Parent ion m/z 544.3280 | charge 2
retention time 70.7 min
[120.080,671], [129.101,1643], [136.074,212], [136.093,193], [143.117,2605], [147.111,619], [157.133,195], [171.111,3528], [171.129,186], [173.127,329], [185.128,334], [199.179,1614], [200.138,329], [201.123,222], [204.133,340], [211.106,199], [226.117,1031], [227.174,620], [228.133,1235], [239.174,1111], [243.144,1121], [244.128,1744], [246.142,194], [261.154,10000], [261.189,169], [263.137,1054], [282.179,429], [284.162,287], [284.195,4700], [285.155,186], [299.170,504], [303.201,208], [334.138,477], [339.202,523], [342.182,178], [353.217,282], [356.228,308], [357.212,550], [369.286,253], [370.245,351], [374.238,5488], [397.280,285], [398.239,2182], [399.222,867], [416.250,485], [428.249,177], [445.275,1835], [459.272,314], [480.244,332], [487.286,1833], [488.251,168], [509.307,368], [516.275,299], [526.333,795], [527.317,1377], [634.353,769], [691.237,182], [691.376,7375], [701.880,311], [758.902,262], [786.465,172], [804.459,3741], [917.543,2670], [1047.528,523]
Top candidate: VALIGFPSVGK (0.75) / AVLIGFPSVGK (0.10)
More than one peptide fits the precursor and some of the fragments.
Precursor neutral mass: 1086.641 Da
Peak assignments for the leading candidate:
ion	m/z
y7	691.376
b3	284.195
y8	804.459
b2	171.111
y9	917.543
a2	143.117
y5	487.286
internal SVG	244.128
y1-18	129.101
internal LI-28	199.179
internal SVG-18	226.117
y6	634.353
F immonium	120.080
internal LI	227.174
y1	147.111
y2	204.133
internal AL	185.128
y9^2+	459.272
b4	397.280
a4	369.286
y3	303.201
internal AL-28	157.133

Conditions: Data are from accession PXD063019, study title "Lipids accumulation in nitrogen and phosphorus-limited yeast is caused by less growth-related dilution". Species listed for the study: Yarrowia lipolytica and Rhodotorula toruloides. Recorded for this sample: strain: IFO0880; material: cells; method: label-free data-dependent acquisition, Orbitrap Fusion Lumos. Proteins were digested with trypsin. MS2 fragmentation method: HCD.